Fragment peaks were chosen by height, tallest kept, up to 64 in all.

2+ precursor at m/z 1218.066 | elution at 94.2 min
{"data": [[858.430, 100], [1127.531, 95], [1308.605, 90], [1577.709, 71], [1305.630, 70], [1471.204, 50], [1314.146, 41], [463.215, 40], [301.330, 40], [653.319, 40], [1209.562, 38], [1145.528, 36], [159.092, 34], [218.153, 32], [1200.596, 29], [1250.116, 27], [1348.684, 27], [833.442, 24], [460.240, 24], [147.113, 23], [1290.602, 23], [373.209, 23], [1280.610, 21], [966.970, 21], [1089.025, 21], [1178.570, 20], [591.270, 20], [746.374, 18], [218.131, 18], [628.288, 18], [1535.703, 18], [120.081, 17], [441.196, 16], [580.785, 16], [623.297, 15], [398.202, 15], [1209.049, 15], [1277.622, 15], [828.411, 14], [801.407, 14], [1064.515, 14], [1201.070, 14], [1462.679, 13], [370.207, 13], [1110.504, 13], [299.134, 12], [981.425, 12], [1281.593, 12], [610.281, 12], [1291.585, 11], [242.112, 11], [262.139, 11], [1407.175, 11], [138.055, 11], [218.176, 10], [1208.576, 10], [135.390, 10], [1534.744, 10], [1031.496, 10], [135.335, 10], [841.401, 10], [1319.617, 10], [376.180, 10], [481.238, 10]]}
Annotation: 147.11 = y1; 262.14 = y2; 376.18 = y3; 463.22 = y4; 591.27 = y5; 801.41 = y7; 858.43 = y8; 1127.53 = y11; 1290.60 = y12; 1089.03 = y19++; 828.41 = b7; 1145.53 = b9; 1308.61 = b10; 1462.68 = b12; 1577.71 = b13; 841.40 = y8-NH3; 1110.50 = y11-NH3; 441.20 = b4-H2O; 1291.59 = b10-NH3; 1280.61 = a10; 1209.05 = parent-H2O++; 1209.56 = parent-NH3++; 159.09 = immonium W
Matches:
- (+42.01)-TDTVVNRWMYPGDGPLQSNDK: 99%
Chemical formula: C105H159N29O36S | Calculated monoisotopic mass: 2434.1223 Da | Share of listed intensity explained: 47% | From protein: Rabphilin-3A (Rph3a, P47708) | Residues: 2-22 | Order not fixed by the main ion series: T1-D2, T3-R7, W8-M9, P11-G12, P15-L16

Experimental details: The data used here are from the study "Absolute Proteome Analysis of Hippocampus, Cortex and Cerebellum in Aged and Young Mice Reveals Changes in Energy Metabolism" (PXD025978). Origin (species): Mus musculus. Sample conditions: strain: C57BL/10J; extract: SDS lysate, MED FASP LysC and trypsin digest. Enzyme: trypsin. Acquisition details: instrument Q Exactive HF, fragmentation HCD.